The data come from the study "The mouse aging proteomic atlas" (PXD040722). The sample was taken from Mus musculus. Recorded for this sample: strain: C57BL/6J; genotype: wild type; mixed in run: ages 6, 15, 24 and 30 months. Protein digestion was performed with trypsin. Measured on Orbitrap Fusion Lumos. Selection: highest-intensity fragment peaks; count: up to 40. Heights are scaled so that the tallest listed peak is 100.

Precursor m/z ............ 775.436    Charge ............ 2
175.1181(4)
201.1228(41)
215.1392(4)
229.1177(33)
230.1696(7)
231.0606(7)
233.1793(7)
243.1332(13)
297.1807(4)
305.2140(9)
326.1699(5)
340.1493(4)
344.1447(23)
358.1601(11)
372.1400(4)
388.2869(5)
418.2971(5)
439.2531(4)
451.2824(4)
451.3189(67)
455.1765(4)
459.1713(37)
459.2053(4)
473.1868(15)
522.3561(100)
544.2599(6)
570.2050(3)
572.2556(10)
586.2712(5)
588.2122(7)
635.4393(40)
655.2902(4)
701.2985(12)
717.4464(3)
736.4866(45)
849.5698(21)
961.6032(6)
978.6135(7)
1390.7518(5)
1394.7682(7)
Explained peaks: 201.1228 is a2; 215.1392 is LT internal; 229.1177 is b2; 231.0606 is DD internal; 243.1332 is LE internal; 305.2140 is intact tag; 340.1493 is DLE-H2O internal; 344.1447 is b3; 358.1601 is DLE internal; 451.3189 is y1; 459.1713 is b4; 473.1868 is DDLE internal; 522.3561 is y2; 544.2599 is a5; 572.2556 is b5; 635.4393 is y3; 701.2985 is b6; 736.4866 is y4; 849.5698 is y5; 978.6135 is y6
Ranking:
1. DIDDLELTLAK[TMTpro] (confidence 0.99)
PTMs: a TMTpro tag on K11
Chemical formula: C62[13C]7H117N13[15N]2O24
Theoretical neutral mass: 1548.8571 Da
Bonds covered: 9 of 10
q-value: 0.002
Precursor neutral mass: 1548.857 Da